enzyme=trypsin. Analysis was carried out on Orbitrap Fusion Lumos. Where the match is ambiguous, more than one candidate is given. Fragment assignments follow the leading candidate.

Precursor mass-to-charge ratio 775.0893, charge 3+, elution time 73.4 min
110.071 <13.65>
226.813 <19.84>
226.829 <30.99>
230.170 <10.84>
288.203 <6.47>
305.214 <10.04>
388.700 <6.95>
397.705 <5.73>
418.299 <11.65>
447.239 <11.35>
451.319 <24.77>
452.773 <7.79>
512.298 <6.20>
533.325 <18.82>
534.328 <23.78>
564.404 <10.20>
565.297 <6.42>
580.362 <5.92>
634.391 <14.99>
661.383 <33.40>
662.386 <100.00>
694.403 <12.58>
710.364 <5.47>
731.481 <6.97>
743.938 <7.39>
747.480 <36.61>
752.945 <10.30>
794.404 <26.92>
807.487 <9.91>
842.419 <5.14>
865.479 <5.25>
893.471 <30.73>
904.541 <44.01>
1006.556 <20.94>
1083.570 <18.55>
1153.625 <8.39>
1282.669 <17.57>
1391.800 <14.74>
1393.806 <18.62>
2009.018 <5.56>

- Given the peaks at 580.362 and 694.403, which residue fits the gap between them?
  Observed 114.041, residue mass 114.043, matched to asparagine (N).

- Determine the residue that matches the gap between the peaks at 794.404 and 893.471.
  The step is 99.067; valine (V) has residue mass 99.068 and matches it.

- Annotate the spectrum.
  imm(H) 110.071; tag ion 305.214; y1 451.319; y5^2 452.773; y6-H2O^2 512.298; b2 565.297; y2 580.362; y3 694.403; b9^2 710.364; b4 794.404; y4 807.487; a5 865.479; b5 893.471; y5 904.541; b6 1006.556; b7 1153.625; b8 1282.669

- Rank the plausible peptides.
  #1 [TMTpro]-MQ[Deamidated]TQVLFEHPLNEK[TMTpro] (95%)